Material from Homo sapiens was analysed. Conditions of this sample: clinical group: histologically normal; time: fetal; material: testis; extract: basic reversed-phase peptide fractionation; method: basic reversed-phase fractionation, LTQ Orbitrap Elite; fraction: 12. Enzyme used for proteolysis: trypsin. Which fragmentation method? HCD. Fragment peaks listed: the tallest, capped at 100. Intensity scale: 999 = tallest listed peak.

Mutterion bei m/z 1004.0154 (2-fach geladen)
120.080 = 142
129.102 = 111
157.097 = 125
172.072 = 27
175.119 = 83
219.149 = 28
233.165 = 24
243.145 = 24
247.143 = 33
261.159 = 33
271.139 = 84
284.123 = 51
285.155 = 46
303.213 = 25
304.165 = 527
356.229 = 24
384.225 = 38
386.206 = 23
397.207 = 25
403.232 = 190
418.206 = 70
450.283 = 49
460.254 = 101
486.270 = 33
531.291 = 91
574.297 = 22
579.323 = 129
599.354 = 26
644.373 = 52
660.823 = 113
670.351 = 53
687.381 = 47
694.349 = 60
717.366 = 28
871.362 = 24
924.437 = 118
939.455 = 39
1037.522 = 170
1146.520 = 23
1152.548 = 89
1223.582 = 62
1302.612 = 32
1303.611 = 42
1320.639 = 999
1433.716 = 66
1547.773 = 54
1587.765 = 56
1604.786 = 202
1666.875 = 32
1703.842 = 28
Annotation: {"y1 +R": 175.12, "y2 +K": 303.21, "y3 +F": 450.28, "y4 +E": 579.32, "y5 +D": 694.35, "y7 +TE": 924.44, "y8 +I": 1037.52, "y9 +D": 1152.55, "y10 +A": 1223.58, "y11 +P": 1320.64, "y11^2": 660.82, "y12 +L": 1433.72, "y12^2": 717.37, "y13 +N": 1547.77, "y14 +G": 1604.79, "y15 +V": 1703.84, "b1 +[Carbamyl]-L": 157.10, "b2 +F": 304.17, "b3 +V": 403.23, "b4 +G": 460.25, "b5 +N": 574.30, "b6 +L": 687.38, "y11-NH3": 1303.61, "y14-NH3": 1587.77, "b6-NH3": 670.35, "a1": 129.10, "int GN": 172.07, "int FV-CO": 219.15, "int FV": 247.14, "int VGN": 271.14, "int PAD": 284.12, "int GNL": 285.16, "int VGNL": 384.23, "int LPAD": 397.21, "int FVGN": 418.21, "imm(F)": 120.08}
Peptide candidates:
- [Carbamyl]-LFVGNLPADITEDEFKR: 99%
Modifications: carbamylation on the N-terminus; Molecular formula: C90H139N23O29; Precursor error: +2.7 ppm; Source protein: Splicing factor, proline- and glutamine-rich (SFPQ, P23246); Species: Homo sapiens; Neutral mass: 2006.016 Da; Residues whose order the peaks leave open: T11-E12